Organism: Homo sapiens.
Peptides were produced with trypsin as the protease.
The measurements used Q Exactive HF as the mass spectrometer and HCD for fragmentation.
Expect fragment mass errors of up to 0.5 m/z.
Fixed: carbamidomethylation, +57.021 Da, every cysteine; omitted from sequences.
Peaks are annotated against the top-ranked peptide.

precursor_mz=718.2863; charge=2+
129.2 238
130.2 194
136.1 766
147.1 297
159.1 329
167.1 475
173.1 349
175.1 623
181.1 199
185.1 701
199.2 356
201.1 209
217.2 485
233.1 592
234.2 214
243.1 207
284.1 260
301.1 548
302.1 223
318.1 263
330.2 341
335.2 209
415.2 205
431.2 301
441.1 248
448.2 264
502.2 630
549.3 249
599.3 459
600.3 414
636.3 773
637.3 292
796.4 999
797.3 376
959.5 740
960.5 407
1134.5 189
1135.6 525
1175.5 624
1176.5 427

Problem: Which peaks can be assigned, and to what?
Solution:
136.1 → Imm-Y
175.1 → y1
233.1 → a2
243.1 → b2-H2O
318.1 → y2-NH3
330.2 → b3-H2O
335.2 → y2
431.2 → y3-NH3
448.2 → y3
549.3 → y4
636.3 → y5
637.3 → y5 iso1
796.4 → y6
797.3 → y6 iso1
959.5 → y7
960.5 → y7 iso1
1175.5 → y9
1176.5 → y9 iso1

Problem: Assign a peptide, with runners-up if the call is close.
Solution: EMSEYCSTLCR (prob. 99%)

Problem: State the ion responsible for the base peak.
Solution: m/z 796.4 is identified as y6, representing the last 6 residues (CSTLCR), charge 1+.

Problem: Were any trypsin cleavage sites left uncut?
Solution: No.

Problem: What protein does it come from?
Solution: Caspase-2 (CASP2, P42575), residues 431 to 441.